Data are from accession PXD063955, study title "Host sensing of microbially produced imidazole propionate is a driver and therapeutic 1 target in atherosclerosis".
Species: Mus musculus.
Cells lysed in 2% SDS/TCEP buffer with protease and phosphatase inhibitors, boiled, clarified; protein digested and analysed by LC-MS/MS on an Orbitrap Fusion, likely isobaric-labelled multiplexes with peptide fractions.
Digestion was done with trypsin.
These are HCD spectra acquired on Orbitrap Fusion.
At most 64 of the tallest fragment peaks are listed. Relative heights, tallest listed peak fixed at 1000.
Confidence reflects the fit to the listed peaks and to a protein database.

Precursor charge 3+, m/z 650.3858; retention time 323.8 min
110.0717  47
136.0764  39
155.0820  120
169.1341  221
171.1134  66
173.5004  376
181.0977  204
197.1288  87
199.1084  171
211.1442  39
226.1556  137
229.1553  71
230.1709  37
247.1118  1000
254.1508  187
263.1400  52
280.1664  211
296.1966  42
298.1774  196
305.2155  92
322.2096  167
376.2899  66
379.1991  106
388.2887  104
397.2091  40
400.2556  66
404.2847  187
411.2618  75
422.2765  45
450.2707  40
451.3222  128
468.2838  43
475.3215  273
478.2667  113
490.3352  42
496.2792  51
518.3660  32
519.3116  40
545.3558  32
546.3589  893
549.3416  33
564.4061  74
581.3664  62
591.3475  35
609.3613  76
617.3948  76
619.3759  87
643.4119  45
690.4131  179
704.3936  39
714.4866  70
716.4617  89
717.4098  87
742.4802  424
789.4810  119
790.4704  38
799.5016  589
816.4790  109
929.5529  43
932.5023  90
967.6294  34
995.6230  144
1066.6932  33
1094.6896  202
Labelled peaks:
155.0820  GP internal
169.1341  PV-CO internal
171.1134  PT-CO internal
181.0977  PT-H2O internal
197.1288  PV internal
199.1084  PT internal
211.1442  LP internal
247.1118  y2
254.1508  PVG internal
280.1664  VPT-H2O internal
296.1966  PVV internal
298.1774  VPT internal
305.2155  intact tag
376.2899  a1
397.2091  PTPT internal
404.2847  b1
411.2618  PTVL internal
450.2707  PVGPV internal
475.3215  b2
496.2792  PTPTV internal
518.3660  a3
546.3589  b3
549.3416  PVGPVV internal
591.3475  PVVPTP internal
609.3613  PTPTVL internal
643.4119  b4
714.4866  a5
742.4802  b5
799.5016  b6
967.6294  a8
995.6230  b8
1066.6932  a9
1094.6896  b9
ID: [TMTpro]-VAAPVGPVVPTPTVLPM
Confidence: near certain, 99%
Modified residues: a TMTpro tag on the N-terminus
Elemental formula: C85[13C]7H154N18[15N]2O23S
Calculated monoisotopic mass: 1948.1392 Da
Precursor mass error: -1.9 ppm
Cleavages seen: 9 of 16
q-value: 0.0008
Protein: Splicing factor 3B subunit 2 (Sf3b2, Q3UJB0)